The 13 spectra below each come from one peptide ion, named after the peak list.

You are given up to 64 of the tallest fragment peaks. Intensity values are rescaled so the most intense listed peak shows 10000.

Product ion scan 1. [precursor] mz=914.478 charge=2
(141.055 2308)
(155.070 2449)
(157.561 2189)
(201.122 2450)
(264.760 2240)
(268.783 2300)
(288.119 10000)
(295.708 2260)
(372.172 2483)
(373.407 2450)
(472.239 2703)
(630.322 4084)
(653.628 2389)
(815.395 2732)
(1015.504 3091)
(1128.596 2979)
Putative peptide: TADLAEVITVANPAWEK (90%)
Explained peaks: 630.322 -> y5, 815.395 -> y7, 1015.504 -> y9, 1128.596 -> y10, 288.119 -> b3, 472.239 -> b5, 201.122 -> internal TV

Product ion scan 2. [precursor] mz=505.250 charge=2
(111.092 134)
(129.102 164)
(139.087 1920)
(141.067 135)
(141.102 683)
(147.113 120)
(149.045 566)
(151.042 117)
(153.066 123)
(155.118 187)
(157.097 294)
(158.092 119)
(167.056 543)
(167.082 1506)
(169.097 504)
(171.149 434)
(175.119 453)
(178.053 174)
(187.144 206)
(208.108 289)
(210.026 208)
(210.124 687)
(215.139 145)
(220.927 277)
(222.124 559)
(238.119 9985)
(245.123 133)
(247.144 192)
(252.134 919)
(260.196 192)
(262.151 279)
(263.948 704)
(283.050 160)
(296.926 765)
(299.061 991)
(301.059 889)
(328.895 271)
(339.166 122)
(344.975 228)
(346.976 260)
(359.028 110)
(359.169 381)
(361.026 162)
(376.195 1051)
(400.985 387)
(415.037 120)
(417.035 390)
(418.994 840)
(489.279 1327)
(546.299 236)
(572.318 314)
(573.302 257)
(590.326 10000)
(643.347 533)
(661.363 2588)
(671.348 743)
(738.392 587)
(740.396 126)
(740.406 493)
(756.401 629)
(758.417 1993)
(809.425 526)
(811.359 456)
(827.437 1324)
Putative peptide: VVTSDFEGR (85%); alternatively another sequence or form (15%)
Explained peaks: 175.119 -> y1, 811.359 -> y7, 158.092 -> y1-NH3, 171.149 -> a2

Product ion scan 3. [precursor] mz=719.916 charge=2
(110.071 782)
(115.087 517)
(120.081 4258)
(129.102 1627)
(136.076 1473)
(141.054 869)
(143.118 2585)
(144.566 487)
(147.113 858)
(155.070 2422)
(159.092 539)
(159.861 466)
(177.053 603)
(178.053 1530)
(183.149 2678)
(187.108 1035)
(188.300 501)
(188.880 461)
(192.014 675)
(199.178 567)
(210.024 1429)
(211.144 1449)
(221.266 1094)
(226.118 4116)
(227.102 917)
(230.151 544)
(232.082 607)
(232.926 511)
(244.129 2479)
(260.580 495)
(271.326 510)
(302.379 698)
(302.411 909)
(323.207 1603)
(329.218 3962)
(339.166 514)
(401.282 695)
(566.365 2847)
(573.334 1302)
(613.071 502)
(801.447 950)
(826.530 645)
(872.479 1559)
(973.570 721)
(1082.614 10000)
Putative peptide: VSGIPLALDGDLIR (99%)
Explained peaks: 401.282 -> y3, 573.334 -> y5, 801.447 -> y7, 872.479 -> y8, 1082.614 -> y10, 187.108 -> b2, 244.129 -> b3, 226.118 -> b3-H2O

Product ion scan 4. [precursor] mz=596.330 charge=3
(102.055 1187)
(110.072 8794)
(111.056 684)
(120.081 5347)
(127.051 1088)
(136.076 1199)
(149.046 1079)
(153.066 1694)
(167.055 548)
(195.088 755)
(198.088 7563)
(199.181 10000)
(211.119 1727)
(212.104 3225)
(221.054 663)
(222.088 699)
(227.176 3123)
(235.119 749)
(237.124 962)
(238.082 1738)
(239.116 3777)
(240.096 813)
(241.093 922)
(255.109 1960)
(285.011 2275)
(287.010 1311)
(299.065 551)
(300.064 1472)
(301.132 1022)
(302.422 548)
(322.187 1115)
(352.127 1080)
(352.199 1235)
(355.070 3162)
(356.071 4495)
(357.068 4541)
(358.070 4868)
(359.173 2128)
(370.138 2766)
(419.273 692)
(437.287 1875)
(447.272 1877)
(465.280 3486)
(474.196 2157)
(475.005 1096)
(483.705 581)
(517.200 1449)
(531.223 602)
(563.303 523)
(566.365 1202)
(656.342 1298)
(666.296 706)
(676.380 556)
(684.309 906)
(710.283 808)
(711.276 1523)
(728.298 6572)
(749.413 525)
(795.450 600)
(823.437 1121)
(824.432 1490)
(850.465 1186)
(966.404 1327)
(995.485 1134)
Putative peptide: HYILEPAITGDFAIVK (90%)
Explained peaks: 749.413 -> y7, 850.465 -> y8, 301.132 -> b2, 656.342 -> b5, 824.432 -> b7, 102.055 -> immonium E, 110.072 -> immonium H, 120.081 -> immonium F, 136.076 -> immonium Y

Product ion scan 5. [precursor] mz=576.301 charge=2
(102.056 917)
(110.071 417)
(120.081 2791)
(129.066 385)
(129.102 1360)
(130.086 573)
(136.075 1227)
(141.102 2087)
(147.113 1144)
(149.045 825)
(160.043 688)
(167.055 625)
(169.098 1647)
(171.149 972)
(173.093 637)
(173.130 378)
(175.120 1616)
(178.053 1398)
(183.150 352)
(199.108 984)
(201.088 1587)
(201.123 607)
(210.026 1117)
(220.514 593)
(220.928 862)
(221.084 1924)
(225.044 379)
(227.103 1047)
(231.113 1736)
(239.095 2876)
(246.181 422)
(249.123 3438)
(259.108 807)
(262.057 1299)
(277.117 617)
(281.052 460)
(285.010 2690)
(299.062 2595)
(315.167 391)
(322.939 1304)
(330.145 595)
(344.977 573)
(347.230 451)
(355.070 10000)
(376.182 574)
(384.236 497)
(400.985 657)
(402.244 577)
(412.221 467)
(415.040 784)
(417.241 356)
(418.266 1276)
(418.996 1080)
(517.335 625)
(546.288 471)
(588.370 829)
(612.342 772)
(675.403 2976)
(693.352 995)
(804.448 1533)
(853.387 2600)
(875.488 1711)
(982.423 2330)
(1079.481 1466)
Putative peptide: EFAESAVATVK (99%)
Explained peaks: 147.113 -> y1, 246.181 -> y2, 347.230 -> y3, 418.266 -> y4, 517.335 -> y5, 588.370 -> y6, 675.403 -> y7, 804.448 -> y8, 875.488 -> y9, 277.117 -> b2, 129.102 -> y1-H2O, 130.086 -> y1-NH3, 259.108 -> b2-H2O, 330.145 -> b3-H2O, 102.056 -> a1, 249.123 -> a2, 120.081 -> immonium F

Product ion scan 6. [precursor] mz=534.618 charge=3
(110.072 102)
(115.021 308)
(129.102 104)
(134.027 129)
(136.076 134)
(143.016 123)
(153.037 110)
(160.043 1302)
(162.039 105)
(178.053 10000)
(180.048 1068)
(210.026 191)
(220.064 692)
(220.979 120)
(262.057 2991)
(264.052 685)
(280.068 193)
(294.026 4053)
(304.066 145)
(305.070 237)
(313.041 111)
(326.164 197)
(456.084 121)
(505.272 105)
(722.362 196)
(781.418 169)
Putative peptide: LRDEHAVYLVSSGR (90%)
Explained peaks: 505.272 -> y5, 781.418 -> y7, 326.164 -> b5²⁺, 722.362 -> b6, 110.072 -> immonium H, 136.076 -> immonium Y

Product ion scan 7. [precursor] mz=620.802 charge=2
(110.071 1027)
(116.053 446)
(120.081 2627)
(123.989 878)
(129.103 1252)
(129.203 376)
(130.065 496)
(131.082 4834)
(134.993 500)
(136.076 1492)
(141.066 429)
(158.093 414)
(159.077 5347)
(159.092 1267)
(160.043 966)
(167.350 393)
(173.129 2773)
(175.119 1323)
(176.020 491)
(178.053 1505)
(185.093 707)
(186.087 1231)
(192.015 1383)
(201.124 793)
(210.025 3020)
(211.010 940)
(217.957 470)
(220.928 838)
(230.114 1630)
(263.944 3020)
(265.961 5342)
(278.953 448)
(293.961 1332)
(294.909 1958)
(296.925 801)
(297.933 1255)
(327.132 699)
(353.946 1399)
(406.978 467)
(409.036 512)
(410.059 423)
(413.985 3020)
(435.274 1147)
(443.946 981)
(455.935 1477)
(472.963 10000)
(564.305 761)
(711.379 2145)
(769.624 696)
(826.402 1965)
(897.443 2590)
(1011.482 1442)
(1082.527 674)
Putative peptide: SAANADFELFR (99%)
Explained peaks: 175.119 -> y1, 435.274 -> y3, 564.305 -> y4, 711.379 -> y5, 826.402 -> y6, 897.443 -> y7, 1011.482 -> y8, 1082.527 -> y9, 159.077 -> b2, 230.114 -> b3, 158.093 -> y1-NH3, 141.066 -> b2-H2O, 327.132 -> b4-NH3, 131.082 -> a2, 120.081 -> immonium F

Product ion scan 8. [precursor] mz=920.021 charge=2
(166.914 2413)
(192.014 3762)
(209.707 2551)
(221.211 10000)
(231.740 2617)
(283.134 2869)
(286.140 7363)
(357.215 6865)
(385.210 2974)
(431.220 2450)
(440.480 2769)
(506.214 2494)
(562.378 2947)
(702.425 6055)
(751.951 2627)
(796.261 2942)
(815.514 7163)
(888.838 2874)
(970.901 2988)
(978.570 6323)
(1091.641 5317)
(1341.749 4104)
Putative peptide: LGDVLSYLYLGSAALKR (90%)
Explained peaks: 702.425 -> y7, 815.514 -> y8, 978.570 -> y9, 1091.641 -> y10, 1341.749 -> y12, 286.140 -> b3, 385.210 -> b4, 357.215 -> a4

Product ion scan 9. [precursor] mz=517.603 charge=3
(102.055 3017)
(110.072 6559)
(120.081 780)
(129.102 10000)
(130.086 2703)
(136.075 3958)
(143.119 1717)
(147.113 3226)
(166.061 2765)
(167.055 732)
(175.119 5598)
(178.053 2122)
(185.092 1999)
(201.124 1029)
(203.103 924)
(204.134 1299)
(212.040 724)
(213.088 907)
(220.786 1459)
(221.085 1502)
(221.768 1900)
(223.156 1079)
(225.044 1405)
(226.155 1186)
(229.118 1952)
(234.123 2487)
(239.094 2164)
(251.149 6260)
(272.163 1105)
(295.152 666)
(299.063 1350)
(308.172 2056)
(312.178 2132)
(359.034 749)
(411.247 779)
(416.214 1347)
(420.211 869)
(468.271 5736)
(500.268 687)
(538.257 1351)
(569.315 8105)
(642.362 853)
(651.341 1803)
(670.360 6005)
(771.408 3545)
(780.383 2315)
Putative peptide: IHGITEETTTGVHR (99%)
Explained peaks: 175.119 -> y1, 312.178 -> y2, 411.247 -> y3, 468.271 -> y4, 569.315 -> y5, 670.360 -> y6, 771.408 -> y7, 251.149 -> b2, 308.172 -> b3, 651.341 -> b6, 780.383 -> b7, 295.152 -> y2-NH3, 223.156 -> a2, 185.092 -> internal TT-H2O, 203.103 -> internal TT, 102.055 -> immonium E, 110.072 -> immonium H

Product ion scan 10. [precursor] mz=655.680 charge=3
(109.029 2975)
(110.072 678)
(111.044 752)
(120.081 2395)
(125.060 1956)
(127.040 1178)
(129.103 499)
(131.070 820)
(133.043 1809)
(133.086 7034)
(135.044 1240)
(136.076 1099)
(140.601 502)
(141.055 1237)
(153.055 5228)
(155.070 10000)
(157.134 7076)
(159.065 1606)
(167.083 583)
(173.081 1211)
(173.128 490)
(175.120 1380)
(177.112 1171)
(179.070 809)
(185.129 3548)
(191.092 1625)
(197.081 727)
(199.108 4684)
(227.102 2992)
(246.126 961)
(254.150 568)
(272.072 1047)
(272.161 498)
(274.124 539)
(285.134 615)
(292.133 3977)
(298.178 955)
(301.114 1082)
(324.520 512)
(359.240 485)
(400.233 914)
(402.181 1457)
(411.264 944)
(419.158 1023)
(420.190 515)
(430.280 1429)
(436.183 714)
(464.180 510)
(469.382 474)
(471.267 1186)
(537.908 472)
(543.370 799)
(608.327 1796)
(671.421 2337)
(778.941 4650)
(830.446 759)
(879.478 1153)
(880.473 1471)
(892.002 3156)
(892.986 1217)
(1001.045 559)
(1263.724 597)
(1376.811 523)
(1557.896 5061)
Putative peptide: LAEDC[+57.0215]LGTLLSAIHAPQR (90%)
Explained peaks: 175.120 -> y1, 400.233 -> y3, 471.267 -> y4, 608.327 -> y5, 879.478 -> y8, 1263.724 -> y12, 1376.811 -> y13, 185.129 -> b2, 157.134 -> a2, 110.072 -> immonium H, 133.043 -> immonium C(cam)

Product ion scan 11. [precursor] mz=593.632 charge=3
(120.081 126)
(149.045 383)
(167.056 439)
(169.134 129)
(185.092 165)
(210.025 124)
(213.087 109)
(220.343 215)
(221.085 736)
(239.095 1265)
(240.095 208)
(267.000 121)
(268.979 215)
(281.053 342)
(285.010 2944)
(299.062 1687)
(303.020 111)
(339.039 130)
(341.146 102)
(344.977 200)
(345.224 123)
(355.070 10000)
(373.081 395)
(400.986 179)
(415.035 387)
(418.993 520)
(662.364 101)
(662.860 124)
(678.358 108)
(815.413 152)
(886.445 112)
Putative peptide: DPQDPVGALAHAFDAVR (90%)
Explained peaks: 345.224 -> y3, 678.358 -> y6, 815.413 -> y7, 886.445 -> y8, 662.364 -> y13²⁺, 213.087 -> b2, 341.146 -> b3, 185.092 -> a2, 120.081 -> immonium F, 662.860 -> y13²⁺+i

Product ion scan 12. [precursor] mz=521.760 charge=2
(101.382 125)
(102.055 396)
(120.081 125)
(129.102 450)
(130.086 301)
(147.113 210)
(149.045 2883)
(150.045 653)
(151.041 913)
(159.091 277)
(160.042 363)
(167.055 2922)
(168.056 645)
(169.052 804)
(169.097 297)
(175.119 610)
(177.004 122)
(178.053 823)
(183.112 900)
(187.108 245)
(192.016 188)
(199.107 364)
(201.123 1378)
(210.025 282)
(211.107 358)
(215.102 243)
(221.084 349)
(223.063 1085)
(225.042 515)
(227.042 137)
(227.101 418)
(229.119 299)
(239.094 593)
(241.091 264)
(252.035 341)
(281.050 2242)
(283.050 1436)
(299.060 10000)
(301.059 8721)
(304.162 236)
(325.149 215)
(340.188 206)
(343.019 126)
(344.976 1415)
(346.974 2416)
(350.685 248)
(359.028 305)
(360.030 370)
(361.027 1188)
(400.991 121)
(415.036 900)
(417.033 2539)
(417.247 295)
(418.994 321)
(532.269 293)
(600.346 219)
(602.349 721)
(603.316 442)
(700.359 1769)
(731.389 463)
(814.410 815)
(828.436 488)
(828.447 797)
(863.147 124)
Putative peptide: EVNPADIER (90%)
Explained peaks: 175.119 -> y1, 304.162 -> y2, 417.247 -> y3, 532.269 -> y4, 603.316 -> y5, 700.359 -> y6, 350.685 -> y6²⁺, 814.410 -> y7, 229.119 -> b2, 211.107 -> b2-H2O, 325.149 -> b3-H2O, 102.055 -> a1, 201.123 -> a2

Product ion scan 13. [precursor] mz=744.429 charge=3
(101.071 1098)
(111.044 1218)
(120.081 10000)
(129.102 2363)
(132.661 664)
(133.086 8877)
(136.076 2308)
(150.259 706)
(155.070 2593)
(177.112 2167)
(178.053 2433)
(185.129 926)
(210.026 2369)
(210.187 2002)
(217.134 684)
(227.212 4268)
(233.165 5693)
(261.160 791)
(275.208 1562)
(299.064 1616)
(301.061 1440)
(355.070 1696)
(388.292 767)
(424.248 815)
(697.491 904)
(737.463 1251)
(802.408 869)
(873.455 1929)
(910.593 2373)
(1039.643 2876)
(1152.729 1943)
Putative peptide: LFQDYDLALLEVNPLVIKK (90%)
Explained peaks: 275.208 -> y2, 388.292 -> y3, 697.491 -> y6, 910.593 -> y8, 1039.643 -> y9, 1152.729 -> y10, 261.160 -> b2, 129.102 -> y1-H2O, 233.165 -> a2, 185.129 -> internal LA, 101.071 -> immonium Q, 120.081 -> immonium F, 136.076 -> immonium Y

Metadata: Proteins were proteolysed with trypsin. The experiment used Orbitrap Fusion as its mass spectrometer. The software merged each recognised isotope cluster into one peak at charge 1.